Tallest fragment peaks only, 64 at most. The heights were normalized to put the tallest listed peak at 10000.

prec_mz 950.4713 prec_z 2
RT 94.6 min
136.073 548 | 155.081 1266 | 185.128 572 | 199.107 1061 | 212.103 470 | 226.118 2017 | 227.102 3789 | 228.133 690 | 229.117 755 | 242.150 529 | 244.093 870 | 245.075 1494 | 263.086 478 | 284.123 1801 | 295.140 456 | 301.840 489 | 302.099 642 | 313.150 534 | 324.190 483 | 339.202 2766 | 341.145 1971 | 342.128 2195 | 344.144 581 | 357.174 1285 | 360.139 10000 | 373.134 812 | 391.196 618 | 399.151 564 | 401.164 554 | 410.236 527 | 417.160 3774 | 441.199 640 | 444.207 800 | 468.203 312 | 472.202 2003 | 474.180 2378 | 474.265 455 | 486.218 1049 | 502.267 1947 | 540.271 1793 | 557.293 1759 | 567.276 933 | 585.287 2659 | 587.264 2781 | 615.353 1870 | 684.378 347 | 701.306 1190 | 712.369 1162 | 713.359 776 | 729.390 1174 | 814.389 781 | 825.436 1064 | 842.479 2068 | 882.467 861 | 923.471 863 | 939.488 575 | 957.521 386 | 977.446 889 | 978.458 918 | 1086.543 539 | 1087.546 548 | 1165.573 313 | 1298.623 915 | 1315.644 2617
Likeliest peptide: LAGDEVPQLYLNLGGPED
Estimated confidence: 0.99
Modified residues: none
Theoretical neutral mass: 1898.9262 Da
Precursor error: +1.0 ppm
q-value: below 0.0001
Species: Sordaria macrospora
Measured neutral mass: 1898.928 Da
Residues whose order the peaks leave open: L1-A2, P7-L9, E17-D18
Explained peaks: 263.086: y2 +ED; 360.139: y3 +P; 417.160: y4 +G; 474.180: y5 +G; 587.264: y6 +L; 701.306: y7 +N; 814.389: y8 +L; 977.446: y9 +Y; 1315.644: y12 +PQL; 185.128: b2 +LA; 242.150: b3 +G; 357.174: b4 +D; 486.218: b5 +E; 585.287: b6 +V; 923.471: b9 +PQL; 1086.543: b10 +Y; 245.075: y2-H2O; 342.128: y3-H2O; 399.151: y4-H2O; 1298.623: y12-NH3; 468.203: b5-H2O; 567.276: b6-H2O; 557.293: a6; 155.081: internal GP; 199.107: internal PE-CO; 212.103: internal GGP; 226.118: internal PQ; 227.102: internal PE; 228.133: internal LN; 229.117: internal EV; 244.093: internal AGD; 284.123: internal GPE; 302.099: internal GDE; 339.202: internal PQL; 341.145: internal GGPE; 344.144: internal DEV; 373.134: internal AGDE; 391.196: internal YLN; 401.164: internal GDEV; 441.199: internal DEVP; 502.267: internal PQLY; 729.390: internal PQLYLN; 136.073: Imm-Y; 1087.546: b10 13C

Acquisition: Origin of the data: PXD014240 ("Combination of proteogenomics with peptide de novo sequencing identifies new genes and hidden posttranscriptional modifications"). The sample material stems from Sordaria macrospora. Experimental condition: strain: R19027 (wild type); genotype: wild type; genome: PRJNA391581; material: mycelium; time: 7 days; medium: BMM liquid medium; method: trypsin digestion, pH 8. Digest: trypsin.